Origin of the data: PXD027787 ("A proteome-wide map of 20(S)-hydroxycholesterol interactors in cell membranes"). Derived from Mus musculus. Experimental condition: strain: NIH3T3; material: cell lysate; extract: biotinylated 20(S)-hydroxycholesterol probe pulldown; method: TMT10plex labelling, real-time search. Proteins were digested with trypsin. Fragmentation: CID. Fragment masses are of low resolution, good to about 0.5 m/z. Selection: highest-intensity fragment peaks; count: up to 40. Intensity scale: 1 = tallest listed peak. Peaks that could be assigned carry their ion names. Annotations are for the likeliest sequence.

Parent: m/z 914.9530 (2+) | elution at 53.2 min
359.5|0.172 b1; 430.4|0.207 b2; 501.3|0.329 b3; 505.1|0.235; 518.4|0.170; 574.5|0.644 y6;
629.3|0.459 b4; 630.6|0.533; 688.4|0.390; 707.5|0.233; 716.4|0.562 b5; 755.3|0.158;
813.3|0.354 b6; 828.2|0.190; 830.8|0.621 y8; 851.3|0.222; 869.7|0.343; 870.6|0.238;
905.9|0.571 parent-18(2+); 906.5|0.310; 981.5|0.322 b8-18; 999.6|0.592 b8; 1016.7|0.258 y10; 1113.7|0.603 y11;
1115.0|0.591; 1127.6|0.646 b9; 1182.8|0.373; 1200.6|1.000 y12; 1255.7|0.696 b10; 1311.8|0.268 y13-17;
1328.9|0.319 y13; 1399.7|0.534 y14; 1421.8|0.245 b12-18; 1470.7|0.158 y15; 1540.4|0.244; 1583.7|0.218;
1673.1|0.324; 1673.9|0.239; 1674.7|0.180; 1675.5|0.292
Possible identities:
  [TMT6plex]-EAAQSPGEQQPSSAGR	near certain, 99%
Mods: a TMT 6/10/11-plex tag on the N-terminus
Species: Mus musculus
Order not fixed by the main ion series: G7-E8, P11-R16